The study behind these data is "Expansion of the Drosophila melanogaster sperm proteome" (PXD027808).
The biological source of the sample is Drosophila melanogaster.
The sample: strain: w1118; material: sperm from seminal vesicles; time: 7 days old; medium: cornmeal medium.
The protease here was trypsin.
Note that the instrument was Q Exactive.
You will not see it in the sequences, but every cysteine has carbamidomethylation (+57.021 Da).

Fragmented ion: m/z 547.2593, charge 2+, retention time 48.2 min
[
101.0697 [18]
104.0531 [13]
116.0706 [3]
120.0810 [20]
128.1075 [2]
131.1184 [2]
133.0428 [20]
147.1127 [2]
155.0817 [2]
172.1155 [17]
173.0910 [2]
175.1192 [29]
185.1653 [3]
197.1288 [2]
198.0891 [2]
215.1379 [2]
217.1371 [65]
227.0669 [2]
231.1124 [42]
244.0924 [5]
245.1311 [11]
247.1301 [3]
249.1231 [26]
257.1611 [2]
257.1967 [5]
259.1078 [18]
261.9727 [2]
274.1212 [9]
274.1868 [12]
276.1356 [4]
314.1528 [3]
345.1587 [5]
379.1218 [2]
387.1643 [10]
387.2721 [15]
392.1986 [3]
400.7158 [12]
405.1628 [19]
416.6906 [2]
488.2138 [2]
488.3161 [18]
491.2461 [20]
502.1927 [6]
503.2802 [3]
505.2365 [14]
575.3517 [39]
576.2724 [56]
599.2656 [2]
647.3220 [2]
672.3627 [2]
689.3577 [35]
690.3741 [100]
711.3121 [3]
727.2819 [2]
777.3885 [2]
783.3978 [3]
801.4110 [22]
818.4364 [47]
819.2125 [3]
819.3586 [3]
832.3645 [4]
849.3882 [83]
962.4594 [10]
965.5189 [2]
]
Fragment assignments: y1+ (175.1192) | y4+ (505.2365) | y5+ (576.2724) | y6+ (689.3577) | y7+ (849.3882) | b2+ (245.1311) | b3+ (405.1628) | y4-NH3+ (488.2138) | y7-NH3+ (832.3645) | a2+ (217.1371) | int(CLA) (345.1587) | immonium M (104.0531) | immonium C(cam) (133.0428)
Likeliest peptide: MLCLANSER - almost certain, 99%
Mods: only the fixed ones
Formula: C43H76N14O15S2
Share of listed intensity explained: 39%
Bonds covered: 5 of 8
Protein match: Dynein heavy chain at 16F (Dhc16F, Q9VWZ3)
Observed mass: 1092.504 Da